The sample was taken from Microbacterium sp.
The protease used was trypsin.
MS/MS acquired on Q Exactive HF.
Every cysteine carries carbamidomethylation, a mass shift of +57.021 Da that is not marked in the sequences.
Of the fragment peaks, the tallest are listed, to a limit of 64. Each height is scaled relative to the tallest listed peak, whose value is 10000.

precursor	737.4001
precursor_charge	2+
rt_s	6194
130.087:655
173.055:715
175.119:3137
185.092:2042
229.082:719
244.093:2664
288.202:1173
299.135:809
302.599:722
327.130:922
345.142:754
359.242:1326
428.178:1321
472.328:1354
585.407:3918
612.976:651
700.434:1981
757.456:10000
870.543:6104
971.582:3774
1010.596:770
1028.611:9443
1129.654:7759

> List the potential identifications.
1) GDATTGTLGDILALR 99%

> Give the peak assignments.
- b2+, 173.055
- y1+, 175.119
- b3+, 244.093
- y2+, 288.202
- b4-H2O+, 327.130
- b4+, 345.142
- y3+, 359.242
- b5-H2O+, 428.178
- y4+, 472.328
- y5+, 585.407
- y6+, 700.434
- y7+, 757.456
- y8+, 870.543
- y9+, 971.582
- y10-H2O+, 1010.596
- y10+, 1028.611
- y11+, 1129.654

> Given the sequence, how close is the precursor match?
Error +1.5 ppm vs. calculated m/z 737.3990.